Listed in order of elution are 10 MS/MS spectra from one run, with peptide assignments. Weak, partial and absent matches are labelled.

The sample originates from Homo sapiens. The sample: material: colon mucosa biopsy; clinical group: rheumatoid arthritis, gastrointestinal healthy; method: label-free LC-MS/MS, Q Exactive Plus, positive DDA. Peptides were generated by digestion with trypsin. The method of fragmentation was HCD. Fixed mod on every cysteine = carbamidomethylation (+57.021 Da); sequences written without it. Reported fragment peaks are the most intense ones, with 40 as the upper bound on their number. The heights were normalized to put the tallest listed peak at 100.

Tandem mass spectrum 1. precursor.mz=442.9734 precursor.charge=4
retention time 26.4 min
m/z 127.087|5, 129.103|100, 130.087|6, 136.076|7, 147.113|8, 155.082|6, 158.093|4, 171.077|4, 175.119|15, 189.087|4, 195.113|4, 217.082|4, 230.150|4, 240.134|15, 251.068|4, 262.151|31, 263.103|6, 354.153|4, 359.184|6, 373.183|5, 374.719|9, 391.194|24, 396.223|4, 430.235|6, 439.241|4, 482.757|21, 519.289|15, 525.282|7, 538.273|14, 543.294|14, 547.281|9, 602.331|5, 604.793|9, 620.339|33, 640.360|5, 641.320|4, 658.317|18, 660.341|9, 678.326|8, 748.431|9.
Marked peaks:
* 620.339 = y5
* 262.151 = y2
* 391.194 = y3
* 482.757 = y8^2
* 658.317 = b6-H2O
* 519.289 = y4
* 175.119 = y1
* 538.273 = y9-H2O^2
* 543.294 = b5-H2O
* 748.431 = y6
* 374.719 = y6^2
* 604.793 = y10^2
* 547.281 = y9^2
* 678.326 = y11^2
* 430.235 = y7-H2O^2
* 263.103 = FD internal
* 373.183 = y3-H2O
* 602.331 = y5-H2O
* 189.087 = ES-CO internal
* 217.082 = ES internal
* 439.241 = y7^2
* 158.093 = y1-NH3
* 230.150 = KT internal
* 396.223 = b4-H2O
Proposed sequence: EGVKFDESEKTKESR, probability 99%
Elemental formula: C74H121N21O29 | Share of listed intensity explained: 59% | Protein: Endoplasmin (HSP90B1, P14625) | Species: Homo sapiens

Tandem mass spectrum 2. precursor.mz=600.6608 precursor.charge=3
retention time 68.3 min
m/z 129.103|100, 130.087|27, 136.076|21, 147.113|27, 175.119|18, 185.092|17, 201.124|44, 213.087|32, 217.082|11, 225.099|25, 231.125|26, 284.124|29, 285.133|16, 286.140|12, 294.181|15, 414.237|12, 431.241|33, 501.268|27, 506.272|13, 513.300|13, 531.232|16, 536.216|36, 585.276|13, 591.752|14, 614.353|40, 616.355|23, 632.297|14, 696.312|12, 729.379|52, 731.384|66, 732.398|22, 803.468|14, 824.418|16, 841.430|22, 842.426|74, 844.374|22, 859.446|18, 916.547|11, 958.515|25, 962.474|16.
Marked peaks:
* 129.103 = y1-H2O
* 842.426 = y7-NH3
* 731.384 = y6
* 729.379 = b7
* 201.124 = a2
* 431.241 = y3
* 130.087 = y1-NH3
* 147.113 = y1
* 958.515 = y8
* 616.355 = y5
* 859.446 = y7
* 285.133 = HF internal
* 294.181 = y2
* 513.300 = b5
* 414.237 = b4
* 217.082 = SE internal
Proposed sequence: DIKGVSEIVQN[Deamidated]GKHFK, probability 99%
Elemental formula: C80H130N22O25 | Share of listed intensity explained: 53% | Protein: Fatty acid-binding protein, liver (FABP1, P07148) | Species: Homo sapiens

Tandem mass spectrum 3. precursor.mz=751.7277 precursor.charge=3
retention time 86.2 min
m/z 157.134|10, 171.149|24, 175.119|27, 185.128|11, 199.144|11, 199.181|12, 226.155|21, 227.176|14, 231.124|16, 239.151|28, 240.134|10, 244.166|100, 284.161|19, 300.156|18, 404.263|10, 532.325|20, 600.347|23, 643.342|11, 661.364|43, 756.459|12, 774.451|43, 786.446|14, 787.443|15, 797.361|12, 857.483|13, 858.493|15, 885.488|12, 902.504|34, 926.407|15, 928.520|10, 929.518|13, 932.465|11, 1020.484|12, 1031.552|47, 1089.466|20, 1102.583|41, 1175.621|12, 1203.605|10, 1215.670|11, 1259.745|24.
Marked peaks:
* 1031.552 = y8
* 661.364 = y5
* 774.451 = y6
* 1102.583 = y9
* 902.504 = y7
* 239.151 = b2-H2O
* 175.119 = y1
* 532.325 = y4
* 300.156 = AVE internal
* 1020.484 = b9-NH3
* 885.488 = y7-NH3
* 185.128 = LA internal
* 1215.670 = y10
* 157.134 = LA-CO internal
* 240.134 = b2-NH3
* 1203.605 = b11-H2O
* 404.263 = y3
Proposed sequence: QKHSQAVEELAEQLEQTKR selected as M+1, probability 90%
Elemental formula: C94H158N30O34 | Share of listed intensity explained: 47% | Protein: Myosin-9 (MYH9, P35579) | Species: Homo sapiens

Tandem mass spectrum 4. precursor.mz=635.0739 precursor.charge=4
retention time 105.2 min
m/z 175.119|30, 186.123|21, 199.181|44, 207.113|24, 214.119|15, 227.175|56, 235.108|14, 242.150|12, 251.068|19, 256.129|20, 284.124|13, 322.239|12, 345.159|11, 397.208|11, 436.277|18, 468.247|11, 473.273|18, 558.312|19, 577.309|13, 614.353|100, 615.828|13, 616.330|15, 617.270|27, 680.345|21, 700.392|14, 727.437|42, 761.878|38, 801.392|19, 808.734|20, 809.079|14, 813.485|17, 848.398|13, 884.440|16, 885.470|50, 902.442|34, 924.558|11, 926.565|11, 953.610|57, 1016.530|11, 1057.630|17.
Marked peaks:
* 761.878 = y12^2
* 902.442 = b8
* 175.119 = y1
* 680.345 = y11^2
* 808.734 = y20^3
* 558.312 = y9^2
* 801.392 = b7
* 436.277 = y7^2
* 616.330 = y10^2+i
* 615.828 = y10^2
Proposed sequence: LGLMRDDTIYEDEDVKEAIRR, probability 90%
Elemental formula: C107H177N31O38S | Share of listed intensity explained: 24% | Protein: Cytochrome b-c1 complex subunit 7 (UQCRB, P14927) | Species: Homo sapiens

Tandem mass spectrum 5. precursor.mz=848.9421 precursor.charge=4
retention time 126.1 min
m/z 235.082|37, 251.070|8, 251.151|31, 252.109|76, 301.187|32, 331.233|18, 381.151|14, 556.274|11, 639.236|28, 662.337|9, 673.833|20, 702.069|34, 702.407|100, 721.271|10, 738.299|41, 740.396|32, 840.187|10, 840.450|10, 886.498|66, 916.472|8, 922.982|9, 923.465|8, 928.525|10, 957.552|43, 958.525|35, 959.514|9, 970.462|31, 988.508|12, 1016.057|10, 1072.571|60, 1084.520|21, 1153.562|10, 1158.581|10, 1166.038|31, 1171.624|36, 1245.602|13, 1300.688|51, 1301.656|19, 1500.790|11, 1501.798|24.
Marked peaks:
* 252.109 = b2
* 886.498 = y8
* 1072.571 = y10
* 1300.688 = y12
* 738.299 = b6
* 235.082 = b2-NH3
* 1171.624 = y11
* 639.236 = b5
* 1501.798 = y14+i
* 331.233 = y3
* 381.151 = b3
* 1500.790 = y14
* 556.274 = PKSQD internal
* 721.271 = b6-NH3
* 922.982 = y18^2
Proposed sequence: NHEEEVKGLQAQIASSGLTVEVDAPKSQDLAK selected as M+1, probability 90%
Elemental formula: C144H239N41O53 | Share of listed intensity explained: 47% | Protein: Keratin, type I cytoskeletal 18 (KRT18, P05783) | Species: Homo sapiens

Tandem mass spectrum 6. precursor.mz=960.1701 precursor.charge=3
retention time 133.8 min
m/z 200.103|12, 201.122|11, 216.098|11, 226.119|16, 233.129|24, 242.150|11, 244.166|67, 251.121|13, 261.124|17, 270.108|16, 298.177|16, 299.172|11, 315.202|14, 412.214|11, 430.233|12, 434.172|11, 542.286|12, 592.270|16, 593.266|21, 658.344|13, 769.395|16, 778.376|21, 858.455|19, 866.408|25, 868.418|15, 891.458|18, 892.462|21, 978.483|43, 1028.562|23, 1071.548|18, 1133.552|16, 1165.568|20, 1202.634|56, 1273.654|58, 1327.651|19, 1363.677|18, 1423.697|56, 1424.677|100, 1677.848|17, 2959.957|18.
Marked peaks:
* 244.166 = y2
* 1273.654 = y13
* 1202.634 = y12
* 866.408 = b7
* 1028.562 = y10
* 858.455 = y8
* 1363.677 = b12
* 298.177 = y3-NH3
* 226.119 = b2-NH3
* 315.202 = y3
* 658.344 = y6
* 430.233 = y4
* 299.172 = GLQ internal
* 412.214 = y4-H2O
Proposed sequence: KNHEEEVKGLQAQIASSGLTVEVDAPK selected as M+1, probability 80%

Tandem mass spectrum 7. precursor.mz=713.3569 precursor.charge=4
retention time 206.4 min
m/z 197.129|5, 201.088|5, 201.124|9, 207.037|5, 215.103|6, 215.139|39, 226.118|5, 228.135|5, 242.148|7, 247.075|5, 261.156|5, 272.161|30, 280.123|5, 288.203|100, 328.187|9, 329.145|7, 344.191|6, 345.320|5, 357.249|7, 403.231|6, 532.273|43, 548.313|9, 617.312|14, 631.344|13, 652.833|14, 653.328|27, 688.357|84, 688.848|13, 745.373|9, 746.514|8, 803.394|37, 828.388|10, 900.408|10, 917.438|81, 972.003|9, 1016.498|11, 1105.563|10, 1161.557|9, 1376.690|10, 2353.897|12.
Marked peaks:
* 288.203 = y2
* 688.357 = y6
* 917.438 = y8
* 532.273 = y4
* 215.139 = b2
* 803.394 = y7
* 272.161 = b3
* 617.312 = b11^2
* 652.833 = b12^2
* 631.344 = y5
* 1016.498 = y9
* 900.408 = y8-NH3
* 548.313 = b5
* 328.187 = LVD internal
* 329.145 = QEA internal
* 403.231 = y3
* 215.103 = VD internal
* 247.075 = DM internal
* 197.129 = b2-H2O
* 201.088 = EA internal
Proposed sequence: TLGLYGKDQQEAALVDMVNDGVEDLR selected as M+1, probability 80%

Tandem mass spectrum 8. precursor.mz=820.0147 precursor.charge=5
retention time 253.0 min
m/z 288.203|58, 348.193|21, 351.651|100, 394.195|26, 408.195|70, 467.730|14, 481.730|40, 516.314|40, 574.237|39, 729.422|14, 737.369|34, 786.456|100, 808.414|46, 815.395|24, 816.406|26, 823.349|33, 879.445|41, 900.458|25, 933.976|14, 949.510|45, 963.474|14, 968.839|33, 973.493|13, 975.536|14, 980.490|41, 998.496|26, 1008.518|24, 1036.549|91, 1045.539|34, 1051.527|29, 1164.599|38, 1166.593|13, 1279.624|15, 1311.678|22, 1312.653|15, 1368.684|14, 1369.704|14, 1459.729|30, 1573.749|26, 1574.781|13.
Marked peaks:
* 786.456 = y7
* 351.651 = b6^2
* 1036.549 = y9
* 408.195 = b7^2
* 288.203 = y2
* 949.510 = y8
* 516.314 = y4
* 481.730 = b8^2
* 574.237 = b5
* 1164.599 = y10
* 816.406 = prec-NH3^5
* 1573.749 = y13
* 815.395 = b7
* 1311.678 = y11
* 963.474 = y16-H2O^2
* 729.422 = y6
* 1368.684 = y23^2
Proposed sequence: HPDSHQLFIGNLPHEVDKSELKDFFQSYGNVVELR selected as M+1, probability 90%
Elemental formula: C185H276N50O56 | Share of listed intensity explained: 57% | Protein: Ras GTPase-activating protein-binding protein 1 (G3BP1, Q13283) | Species: Homo sapiens

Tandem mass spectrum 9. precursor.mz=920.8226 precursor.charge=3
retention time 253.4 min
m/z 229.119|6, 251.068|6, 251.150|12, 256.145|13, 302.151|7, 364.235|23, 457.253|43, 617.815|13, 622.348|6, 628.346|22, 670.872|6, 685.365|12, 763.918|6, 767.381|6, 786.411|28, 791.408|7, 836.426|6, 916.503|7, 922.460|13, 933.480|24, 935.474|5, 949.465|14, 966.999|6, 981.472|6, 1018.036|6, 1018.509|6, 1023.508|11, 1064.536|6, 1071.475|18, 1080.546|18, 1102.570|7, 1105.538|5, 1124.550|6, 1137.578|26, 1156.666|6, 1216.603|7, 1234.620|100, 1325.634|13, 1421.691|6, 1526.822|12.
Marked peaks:
* 1234.620 = y11
* 457.253 = y4
* 786.411 = y7
* 1137.578 = y10
* 933.480 = y8
* 364.235 = b3
* 1080.546 = y9
* 617.815 = y11^2
* 1526.822 = b12
* 251.150 = LH internal
* 685.365 = y6
* 1216.603 = y11-H2O
* 302.151 = PGF internal
* 229.119 = LD internal
* 763.918 = b12^2
* 622.348 = b10^2
* 1156.666 = b9
* 670.872 = b11^2
Proposed sequence: ILHIKHWLDSPWPGFFTLDGQPR, probability 99%
Elemental formula: C133H190N34O31 | Share of listed intensity explained: 64% | Protein: 2-oxoglutarate dehydrogenase complex component E1 (OGDH, Q02218) | Species: Homo sapiens

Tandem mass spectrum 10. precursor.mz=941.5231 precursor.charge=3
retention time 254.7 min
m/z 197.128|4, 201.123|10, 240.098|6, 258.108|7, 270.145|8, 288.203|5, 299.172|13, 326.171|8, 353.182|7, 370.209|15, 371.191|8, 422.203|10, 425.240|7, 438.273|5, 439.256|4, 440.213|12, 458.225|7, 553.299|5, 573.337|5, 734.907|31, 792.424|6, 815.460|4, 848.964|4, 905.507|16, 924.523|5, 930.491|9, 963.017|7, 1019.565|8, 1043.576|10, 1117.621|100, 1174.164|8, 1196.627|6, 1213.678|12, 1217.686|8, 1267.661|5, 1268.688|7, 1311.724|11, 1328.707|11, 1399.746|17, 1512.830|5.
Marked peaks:
* 1117.621 = y20^2
* 734.907 = y13^2
* 905.507 = y16^2
* 1311.724 = y24^2
* 201.123 = b2
* 1217.686 = y22^2
* 1174.164 = y21^2
* 1019.565 = y18^2
* 270.145 = b3-H2O
* 371.191 = b4-H2O
* 258.108 = QE internal
* 963.017 = y17^2
* 458.225 = b5-H2O
* 425.240 = PVLD internal
* 1196.627 = y10-NH3
* 792.424 = y14^2
* 240.098 = QE-H2O internal
* 1267.661 = y11-NH3
* 288.203 = y2
* 197.128 = PV internal
* 848.964 = y15^2
Proposed sequence: SISTSLPVLDLIDAIAPNAVRQEMIR, probability 90%
Elemental formula: C123H212N34O39S | Share of listed intensity explained: 62% | Protein: Plastin-1 (PLS1, Q14651) | Species: Homo sapiens